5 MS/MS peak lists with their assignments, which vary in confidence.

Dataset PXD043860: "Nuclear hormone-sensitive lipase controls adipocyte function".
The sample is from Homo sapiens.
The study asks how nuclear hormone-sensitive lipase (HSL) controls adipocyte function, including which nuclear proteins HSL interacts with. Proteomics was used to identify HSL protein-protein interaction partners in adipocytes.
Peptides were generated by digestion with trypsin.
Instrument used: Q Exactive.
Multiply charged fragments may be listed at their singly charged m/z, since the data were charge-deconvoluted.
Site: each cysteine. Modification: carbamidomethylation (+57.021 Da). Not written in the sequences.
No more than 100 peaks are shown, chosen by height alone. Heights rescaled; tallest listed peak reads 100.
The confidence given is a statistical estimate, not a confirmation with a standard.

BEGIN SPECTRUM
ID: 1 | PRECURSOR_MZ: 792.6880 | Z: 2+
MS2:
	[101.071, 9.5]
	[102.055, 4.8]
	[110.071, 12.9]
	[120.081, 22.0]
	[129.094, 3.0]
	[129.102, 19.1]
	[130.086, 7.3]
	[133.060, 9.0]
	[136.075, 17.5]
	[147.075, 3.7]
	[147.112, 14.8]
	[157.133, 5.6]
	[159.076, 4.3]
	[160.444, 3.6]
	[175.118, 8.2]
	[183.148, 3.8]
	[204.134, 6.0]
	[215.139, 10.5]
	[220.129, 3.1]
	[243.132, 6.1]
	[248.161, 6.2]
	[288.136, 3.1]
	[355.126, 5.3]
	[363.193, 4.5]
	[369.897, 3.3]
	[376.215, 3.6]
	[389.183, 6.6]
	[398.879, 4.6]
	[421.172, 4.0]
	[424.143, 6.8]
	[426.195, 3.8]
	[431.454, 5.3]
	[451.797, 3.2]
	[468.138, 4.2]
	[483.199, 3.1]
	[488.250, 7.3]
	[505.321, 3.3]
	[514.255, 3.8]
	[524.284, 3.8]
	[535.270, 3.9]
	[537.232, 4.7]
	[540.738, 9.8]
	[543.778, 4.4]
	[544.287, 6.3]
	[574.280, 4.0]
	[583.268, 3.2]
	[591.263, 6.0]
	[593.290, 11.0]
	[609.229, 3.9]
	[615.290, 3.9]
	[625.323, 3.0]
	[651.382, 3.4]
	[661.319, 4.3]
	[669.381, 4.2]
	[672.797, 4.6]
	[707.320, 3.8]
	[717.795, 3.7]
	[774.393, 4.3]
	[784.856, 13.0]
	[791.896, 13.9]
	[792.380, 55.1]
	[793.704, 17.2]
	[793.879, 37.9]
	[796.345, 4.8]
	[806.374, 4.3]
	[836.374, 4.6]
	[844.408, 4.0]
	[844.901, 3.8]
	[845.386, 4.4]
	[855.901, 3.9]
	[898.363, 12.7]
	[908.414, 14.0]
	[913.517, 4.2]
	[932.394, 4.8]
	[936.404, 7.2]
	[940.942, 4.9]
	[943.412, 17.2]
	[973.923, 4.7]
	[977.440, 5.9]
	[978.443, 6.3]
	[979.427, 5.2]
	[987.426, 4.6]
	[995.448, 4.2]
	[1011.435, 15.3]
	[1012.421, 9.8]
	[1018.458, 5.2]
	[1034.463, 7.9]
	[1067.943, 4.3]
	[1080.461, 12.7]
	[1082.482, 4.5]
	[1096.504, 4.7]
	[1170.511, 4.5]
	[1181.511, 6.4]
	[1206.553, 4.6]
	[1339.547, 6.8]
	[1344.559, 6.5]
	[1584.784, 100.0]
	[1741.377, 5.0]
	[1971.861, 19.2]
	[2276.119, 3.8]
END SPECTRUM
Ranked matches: unidentified
Measured neutral mass: 1583.361 Da

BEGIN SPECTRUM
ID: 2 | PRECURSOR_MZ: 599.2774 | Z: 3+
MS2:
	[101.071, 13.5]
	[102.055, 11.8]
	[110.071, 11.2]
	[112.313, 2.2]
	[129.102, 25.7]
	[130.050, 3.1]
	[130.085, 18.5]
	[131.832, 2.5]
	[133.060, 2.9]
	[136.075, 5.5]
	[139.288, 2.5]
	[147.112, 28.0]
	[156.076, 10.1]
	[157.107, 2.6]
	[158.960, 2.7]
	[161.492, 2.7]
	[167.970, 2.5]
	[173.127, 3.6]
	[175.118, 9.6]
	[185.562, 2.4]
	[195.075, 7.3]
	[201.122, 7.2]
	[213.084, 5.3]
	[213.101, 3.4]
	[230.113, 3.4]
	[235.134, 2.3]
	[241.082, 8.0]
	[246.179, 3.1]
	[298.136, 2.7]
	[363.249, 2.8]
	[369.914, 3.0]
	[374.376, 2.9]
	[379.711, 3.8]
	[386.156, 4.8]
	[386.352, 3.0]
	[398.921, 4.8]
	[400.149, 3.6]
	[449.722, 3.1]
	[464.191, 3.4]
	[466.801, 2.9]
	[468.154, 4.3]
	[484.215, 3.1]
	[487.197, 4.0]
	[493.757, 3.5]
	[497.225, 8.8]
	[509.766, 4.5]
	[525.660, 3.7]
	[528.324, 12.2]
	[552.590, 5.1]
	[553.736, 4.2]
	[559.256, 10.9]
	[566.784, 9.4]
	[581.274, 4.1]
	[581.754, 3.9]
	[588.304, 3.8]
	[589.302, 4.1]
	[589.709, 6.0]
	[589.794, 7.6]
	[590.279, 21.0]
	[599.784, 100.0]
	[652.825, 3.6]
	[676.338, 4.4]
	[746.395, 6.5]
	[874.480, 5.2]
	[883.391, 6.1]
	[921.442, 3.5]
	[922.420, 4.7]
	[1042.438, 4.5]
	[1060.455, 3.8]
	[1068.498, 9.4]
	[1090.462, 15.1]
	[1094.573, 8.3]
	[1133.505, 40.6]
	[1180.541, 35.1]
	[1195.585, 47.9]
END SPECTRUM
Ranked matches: unidentified
Measured neutral mass: 1794.810 Da

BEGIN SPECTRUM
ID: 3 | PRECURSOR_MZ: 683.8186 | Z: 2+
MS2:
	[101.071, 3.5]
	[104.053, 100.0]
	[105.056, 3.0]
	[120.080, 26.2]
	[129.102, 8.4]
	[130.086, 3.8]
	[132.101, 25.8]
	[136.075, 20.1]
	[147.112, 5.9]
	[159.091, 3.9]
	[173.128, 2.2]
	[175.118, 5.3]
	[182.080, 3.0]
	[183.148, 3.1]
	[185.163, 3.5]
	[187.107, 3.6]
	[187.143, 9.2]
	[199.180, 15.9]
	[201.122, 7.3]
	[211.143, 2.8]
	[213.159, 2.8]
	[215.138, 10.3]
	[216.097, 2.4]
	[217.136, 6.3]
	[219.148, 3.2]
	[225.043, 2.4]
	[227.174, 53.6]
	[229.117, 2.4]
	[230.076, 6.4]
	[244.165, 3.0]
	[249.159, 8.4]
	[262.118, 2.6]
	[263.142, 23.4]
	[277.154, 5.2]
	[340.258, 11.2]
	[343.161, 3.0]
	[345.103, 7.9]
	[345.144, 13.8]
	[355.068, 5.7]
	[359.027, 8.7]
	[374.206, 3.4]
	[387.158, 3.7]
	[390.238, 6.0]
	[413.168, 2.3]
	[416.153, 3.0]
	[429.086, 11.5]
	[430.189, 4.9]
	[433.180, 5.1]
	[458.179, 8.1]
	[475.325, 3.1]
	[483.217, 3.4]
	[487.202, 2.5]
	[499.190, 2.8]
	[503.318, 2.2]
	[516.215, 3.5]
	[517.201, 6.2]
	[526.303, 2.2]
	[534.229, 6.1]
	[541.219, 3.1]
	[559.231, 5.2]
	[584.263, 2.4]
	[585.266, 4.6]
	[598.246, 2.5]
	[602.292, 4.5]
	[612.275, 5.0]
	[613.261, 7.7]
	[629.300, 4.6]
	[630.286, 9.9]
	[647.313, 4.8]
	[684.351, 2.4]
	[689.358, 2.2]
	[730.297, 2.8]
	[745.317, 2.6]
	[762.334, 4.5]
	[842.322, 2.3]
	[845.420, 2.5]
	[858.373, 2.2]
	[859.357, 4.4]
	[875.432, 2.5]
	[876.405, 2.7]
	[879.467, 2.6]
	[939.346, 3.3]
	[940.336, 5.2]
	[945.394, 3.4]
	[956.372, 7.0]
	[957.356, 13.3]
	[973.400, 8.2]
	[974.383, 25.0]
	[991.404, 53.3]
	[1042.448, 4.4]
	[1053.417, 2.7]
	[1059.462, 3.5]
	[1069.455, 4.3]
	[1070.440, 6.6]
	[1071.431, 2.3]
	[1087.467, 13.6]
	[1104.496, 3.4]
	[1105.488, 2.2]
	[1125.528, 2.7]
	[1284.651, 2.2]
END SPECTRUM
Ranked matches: no peptide assigned
Measured neutral mass: 1365.623 Da

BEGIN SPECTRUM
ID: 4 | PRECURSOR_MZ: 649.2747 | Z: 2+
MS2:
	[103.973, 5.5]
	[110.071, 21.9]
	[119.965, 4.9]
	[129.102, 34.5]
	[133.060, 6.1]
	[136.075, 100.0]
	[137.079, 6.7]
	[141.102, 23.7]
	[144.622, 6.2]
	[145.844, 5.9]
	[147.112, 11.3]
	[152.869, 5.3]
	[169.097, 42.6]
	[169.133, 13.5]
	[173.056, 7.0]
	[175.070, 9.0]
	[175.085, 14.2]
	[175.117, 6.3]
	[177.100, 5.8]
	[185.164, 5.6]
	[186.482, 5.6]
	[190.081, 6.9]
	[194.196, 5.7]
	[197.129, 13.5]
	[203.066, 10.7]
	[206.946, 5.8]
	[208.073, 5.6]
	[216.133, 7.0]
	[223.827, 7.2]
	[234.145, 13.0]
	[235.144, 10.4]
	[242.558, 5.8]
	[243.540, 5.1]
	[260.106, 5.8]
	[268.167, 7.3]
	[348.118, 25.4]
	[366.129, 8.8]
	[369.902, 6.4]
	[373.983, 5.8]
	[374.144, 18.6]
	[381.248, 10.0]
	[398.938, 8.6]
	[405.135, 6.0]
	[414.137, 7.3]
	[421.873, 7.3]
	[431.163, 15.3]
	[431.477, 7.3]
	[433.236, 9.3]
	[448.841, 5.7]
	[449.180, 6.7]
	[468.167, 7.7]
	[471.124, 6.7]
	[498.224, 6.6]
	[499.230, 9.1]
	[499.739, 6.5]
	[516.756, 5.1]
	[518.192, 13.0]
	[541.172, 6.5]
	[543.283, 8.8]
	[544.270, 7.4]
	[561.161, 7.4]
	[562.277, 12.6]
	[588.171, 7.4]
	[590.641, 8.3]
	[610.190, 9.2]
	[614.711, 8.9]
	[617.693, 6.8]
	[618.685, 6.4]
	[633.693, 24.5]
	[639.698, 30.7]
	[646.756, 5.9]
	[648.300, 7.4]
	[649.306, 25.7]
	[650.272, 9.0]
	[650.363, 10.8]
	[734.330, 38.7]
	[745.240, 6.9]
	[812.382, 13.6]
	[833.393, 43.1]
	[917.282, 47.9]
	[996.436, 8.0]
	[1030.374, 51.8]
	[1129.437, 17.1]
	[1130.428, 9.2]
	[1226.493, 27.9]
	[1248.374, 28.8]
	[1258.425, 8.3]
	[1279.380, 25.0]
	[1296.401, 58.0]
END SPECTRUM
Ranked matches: unknown
Measured neutral mass: 1296.535 Da

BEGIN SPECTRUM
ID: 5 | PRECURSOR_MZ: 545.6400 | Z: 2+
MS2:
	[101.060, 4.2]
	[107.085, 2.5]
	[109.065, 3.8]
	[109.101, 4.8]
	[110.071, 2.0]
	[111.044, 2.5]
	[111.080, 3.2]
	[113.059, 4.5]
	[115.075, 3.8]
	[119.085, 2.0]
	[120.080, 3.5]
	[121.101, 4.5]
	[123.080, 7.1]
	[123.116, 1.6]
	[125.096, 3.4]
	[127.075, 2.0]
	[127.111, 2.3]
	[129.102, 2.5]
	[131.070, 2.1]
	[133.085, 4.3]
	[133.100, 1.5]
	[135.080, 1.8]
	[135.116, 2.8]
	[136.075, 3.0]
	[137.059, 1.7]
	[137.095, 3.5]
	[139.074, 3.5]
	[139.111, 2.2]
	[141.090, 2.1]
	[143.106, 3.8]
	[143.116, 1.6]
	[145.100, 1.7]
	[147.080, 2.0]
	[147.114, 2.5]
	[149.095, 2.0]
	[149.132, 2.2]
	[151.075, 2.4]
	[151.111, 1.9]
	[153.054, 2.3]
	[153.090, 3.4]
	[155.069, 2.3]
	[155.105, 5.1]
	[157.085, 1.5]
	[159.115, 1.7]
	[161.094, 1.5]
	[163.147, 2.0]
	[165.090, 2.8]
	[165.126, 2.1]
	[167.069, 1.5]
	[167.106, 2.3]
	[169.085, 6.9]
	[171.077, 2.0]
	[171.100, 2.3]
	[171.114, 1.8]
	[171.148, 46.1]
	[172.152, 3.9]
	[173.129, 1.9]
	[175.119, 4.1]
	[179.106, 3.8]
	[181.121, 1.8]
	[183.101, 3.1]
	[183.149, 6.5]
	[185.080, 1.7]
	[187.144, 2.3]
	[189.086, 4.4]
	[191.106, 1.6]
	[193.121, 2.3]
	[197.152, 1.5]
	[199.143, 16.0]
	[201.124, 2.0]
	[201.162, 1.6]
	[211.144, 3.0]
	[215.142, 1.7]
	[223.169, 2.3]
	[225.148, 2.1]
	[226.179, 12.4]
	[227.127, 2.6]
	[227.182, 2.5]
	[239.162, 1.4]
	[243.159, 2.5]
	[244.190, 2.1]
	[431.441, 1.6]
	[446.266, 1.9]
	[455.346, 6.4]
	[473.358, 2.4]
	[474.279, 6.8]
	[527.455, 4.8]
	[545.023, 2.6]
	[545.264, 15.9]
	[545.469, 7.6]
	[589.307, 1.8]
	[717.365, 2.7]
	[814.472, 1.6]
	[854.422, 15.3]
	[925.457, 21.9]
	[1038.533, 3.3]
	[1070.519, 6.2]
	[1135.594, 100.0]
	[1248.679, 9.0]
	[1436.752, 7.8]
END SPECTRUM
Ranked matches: unknown
Measured neutral mass: 1089.265 Da